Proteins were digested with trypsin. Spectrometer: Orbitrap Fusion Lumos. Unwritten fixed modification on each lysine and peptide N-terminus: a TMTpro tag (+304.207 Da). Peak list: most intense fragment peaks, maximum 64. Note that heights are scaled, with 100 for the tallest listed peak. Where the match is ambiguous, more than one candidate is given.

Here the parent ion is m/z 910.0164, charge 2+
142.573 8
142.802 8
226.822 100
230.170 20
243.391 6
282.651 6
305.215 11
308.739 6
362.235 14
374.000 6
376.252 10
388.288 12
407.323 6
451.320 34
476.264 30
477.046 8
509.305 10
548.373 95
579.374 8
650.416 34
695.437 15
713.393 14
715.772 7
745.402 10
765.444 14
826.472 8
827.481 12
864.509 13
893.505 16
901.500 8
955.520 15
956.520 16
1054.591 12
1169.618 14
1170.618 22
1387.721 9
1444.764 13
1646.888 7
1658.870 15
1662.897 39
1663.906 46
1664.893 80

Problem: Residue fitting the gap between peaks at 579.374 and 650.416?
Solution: Gap 71.042: alanine (A), residue mass 71.037.

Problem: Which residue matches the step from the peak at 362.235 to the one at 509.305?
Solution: The interval measures 147.070 and matches phenylalanine (F), residue mass 147.068.

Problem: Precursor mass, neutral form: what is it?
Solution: That works out to 1818.018 Da: (m/z − 1.00728) × 2.

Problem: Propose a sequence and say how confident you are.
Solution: GFGFLEVDAQK
Match probability: 0.99

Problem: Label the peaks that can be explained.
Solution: 451.320 = y1, 579.374 = y2, 650.416 = y3, 765.444 = y4, 864.509 = y5, 362.235 = b1, 509.305 = b2, 713.393 = b4, 826.472 = b5, 955.520 = b6, 1054.591 = b7, 1169.618 = b8, 901.500 = parent-NH3^2, 305.215 = intact tag, 956.520 = b6 isotope

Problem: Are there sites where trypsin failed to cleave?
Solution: Missed cleavages: none.

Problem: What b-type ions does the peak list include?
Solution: b1, b2, b4, b5, b6, b7 and b8.